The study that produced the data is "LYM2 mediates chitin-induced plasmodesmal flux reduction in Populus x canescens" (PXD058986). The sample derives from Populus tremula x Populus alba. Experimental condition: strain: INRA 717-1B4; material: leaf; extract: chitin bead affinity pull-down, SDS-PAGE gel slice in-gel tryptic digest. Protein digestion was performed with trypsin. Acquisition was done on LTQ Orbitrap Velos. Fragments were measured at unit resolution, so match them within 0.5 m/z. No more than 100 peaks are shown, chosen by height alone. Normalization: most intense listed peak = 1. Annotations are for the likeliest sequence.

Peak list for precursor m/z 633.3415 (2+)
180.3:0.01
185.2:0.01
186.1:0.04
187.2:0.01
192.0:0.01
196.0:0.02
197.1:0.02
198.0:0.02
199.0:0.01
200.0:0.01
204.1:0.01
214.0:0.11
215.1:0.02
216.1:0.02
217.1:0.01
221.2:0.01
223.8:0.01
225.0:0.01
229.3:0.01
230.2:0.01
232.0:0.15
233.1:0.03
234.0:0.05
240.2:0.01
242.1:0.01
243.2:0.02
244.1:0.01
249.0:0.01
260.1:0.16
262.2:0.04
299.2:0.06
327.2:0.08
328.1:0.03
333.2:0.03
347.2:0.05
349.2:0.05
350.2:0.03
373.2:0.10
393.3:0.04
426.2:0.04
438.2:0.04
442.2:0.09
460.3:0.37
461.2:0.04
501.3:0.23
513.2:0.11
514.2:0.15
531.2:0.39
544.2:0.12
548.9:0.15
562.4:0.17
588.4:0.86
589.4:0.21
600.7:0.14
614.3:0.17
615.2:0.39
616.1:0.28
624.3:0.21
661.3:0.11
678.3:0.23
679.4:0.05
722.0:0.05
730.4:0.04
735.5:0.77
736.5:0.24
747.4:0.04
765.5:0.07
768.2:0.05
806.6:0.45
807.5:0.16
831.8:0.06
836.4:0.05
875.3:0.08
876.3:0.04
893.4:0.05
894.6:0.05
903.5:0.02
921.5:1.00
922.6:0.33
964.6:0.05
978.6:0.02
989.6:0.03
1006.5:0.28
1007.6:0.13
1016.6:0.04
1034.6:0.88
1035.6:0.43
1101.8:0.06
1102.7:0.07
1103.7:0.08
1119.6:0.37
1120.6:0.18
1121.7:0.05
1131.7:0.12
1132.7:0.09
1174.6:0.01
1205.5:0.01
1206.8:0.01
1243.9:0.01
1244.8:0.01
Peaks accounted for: 214.0 b2-H2O, 232.0 b2, 243.2 y2-NH3, 260.1 y2, 327.2 b3-H2O, 373.2 y3, 442.2 b4-H2O, 460.3 b4, 461.2 b4 M+1, 501.3 y4, 513.2 b5-H2O, 531.2 b5, 588.4 y5, 589.4 y5 M+1, 624.3 precursor-H2O++, 678.3 b6, 679.4 b6 M+1, 735.5 y6, 736.5 y6 M+1, 747.4 b7-H2O, 765.5 b7, 806.6 y7, 807.5 y7 M+1, 893.4 b8, 903.5 y8-H2O, 921.5 y8, 922.6 y8 M+1, 989.6 b9-NH3, 1006.5 b9, 1007.6 b9 M+1, 1016.6 y9-H2O, 1034.6 y9, 1035.6 y9 M+1, 1102.7 b10-NH3, 1103.7 y10-H2O, 1119.6 b10, 1120.6 b10 M+1
Candidate sequences:
* (+57.02)-SSLDAFSQILK, probability 55%
Observed mass: 1264.668 Da